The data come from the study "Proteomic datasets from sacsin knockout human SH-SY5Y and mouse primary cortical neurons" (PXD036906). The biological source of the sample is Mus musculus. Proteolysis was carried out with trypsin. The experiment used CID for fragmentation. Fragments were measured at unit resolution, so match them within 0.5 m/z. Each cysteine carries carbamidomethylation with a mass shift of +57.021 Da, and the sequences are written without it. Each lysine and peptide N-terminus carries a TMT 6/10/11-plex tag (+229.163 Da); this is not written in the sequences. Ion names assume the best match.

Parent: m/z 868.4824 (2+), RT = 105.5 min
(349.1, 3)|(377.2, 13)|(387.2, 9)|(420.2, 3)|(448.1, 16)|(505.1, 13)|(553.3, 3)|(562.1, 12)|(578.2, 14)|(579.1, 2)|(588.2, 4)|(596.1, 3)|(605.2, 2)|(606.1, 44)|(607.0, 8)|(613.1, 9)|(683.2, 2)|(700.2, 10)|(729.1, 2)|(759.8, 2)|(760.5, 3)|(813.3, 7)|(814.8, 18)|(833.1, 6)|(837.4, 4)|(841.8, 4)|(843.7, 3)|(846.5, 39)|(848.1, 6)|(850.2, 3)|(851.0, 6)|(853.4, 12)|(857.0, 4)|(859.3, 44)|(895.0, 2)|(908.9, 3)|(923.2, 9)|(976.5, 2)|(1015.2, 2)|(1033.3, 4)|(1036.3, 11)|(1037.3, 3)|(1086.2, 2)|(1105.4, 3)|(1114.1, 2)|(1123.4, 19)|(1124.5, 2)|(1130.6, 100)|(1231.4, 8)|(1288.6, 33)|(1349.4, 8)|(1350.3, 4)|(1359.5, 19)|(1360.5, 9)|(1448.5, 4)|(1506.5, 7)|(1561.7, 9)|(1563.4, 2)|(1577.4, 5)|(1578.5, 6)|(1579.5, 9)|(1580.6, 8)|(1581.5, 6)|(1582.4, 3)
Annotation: 387.2 is y3 +VLR, 613.1 is y5 +PE, 700.2 is y6 +S, 813.3 is y7 +L, 976.5 is y8 +Y, 1033.3 is y9 +G, 1130.6 is y10 +P, 1231.4 is y11 +T, 1288.6 is y12 +G, 1359.5 is y13 +A, 377.2 is b1 +F, 448.1 is b2 +A, 505.1 is b3 +G, 606.1 is b4 +T, 923.2 is b7 +PGY, 1036.3 is b8 +L, 1123.4 is b9 +S, 1349.4 is b11 +PE, 1448.5 is b12 +V, 1561.7 is b13 +L, 596.1 is y5-NH3, 683.2 is y6-NH3, 588.2 is b4-H2O, 1105.4 is b9-H2O, 349.1 is a1, 420.2 is a2, 578.2 is a4, 859.3 is parent-H2O(2+), 607.0 is b4 M+1, 1037.3 is b8 M+1, 1124.5 is b9 M+1, 1350.3 is b11 M+1, 1360.5 is y13 M+1
Leading candidate: FAGTPGYLSPEVLR [0.99]
Chemical formula: C78[13C]4H127N18[15N]O22
Calculated monoisotopic mass: 1734.9508 Da
Mass error: -0.3 ppm
Bond coverage: 12 of 13
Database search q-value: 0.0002
Precursor neutral mass: 1734.950 Da
Order not shown by the fragments: P10-E11